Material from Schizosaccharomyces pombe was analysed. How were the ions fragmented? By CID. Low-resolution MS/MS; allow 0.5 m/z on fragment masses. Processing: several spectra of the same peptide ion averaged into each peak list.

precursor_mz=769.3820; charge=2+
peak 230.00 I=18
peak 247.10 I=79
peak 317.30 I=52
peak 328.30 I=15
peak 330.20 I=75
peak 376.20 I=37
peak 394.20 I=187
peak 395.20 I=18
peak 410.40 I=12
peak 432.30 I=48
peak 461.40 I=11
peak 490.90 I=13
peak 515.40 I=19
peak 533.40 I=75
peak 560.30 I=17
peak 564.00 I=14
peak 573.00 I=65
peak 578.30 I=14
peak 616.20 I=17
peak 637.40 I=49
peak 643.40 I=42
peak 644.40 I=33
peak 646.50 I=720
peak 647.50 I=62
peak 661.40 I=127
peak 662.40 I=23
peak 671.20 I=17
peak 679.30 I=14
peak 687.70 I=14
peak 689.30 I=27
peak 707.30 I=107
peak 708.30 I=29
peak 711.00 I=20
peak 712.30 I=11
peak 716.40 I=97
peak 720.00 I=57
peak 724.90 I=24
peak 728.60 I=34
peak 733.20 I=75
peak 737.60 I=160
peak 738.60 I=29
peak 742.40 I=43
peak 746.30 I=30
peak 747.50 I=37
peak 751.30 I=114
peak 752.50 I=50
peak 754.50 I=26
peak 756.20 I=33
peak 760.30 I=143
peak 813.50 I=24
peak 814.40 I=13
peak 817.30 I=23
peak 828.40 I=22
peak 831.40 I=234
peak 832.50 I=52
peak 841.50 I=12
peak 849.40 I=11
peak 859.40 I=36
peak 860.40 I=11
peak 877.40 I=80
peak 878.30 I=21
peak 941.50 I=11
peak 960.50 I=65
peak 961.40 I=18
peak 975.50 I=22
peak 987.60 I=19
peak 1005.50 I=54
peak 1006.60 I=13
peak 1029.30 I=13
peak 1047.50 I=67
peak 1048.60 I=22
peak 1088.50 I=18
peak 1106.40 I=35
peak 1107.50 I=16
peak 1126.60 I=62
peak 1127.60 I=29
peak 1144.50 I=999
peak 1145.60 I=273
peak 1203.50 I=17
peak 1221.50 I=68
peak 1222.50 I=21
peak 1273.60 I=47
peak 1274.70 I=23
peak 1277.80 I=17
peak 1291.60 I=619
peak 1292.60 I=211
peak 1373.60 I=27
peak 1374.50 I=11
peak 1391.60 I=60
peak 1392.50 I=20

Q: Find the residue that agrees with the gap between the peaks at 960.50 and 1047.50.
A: Delta = 87.00; match: serine (S) (residue mass 87.03).

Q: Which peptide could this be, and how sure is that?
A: VM[+15.9949]FPSEGIQTDGIK
Certainty: 0.99
Lower-ranked matches: none found

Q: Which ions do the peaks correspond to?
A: y11 1144.50; y12++ 646.50; y12 1291.60; y11 iso1 1145.60; y8 831.40; y12 iso1 1292.60; b3 394.20; prec-H2O++ 760.30; y6 661.40; b6 707.30; b8 877.40; b2 247.10; y5 533.40; b11 1221.50; y10 1047.50; y9 960.50; y11-H2O 1126.60; b13 1391.60; y13++ 720.00; b9 1005.50; y8 iso1 832.50; y3 317.30; y4 432.30; y12-H2O 1273.60; y6-H2O 643.40; b3-H2O 376.20; b8-H2O 859.40; b10 1106.40; b7-H2O 746.30; b6 iso1 708.30; b6-H2O 689.30; b13-H2O 1373.60; y8-H2O 813.50; y6 iso1 662.40; y10 iso1 1048.60; b8 iso1 878.30; b11 iso1 1222.50; b13 iso1 1392.50; y9 iso1 961.40; b3 iso1 395.20; b10 iso1 1107.50; b9 iso1 1006.60; b8-H2O iso1 860.40; b13-H2O iso1 1374.50

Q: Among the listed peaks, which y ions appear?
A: y3, y4, y5, y6, y8, y9, y10, y11, y12 and y13.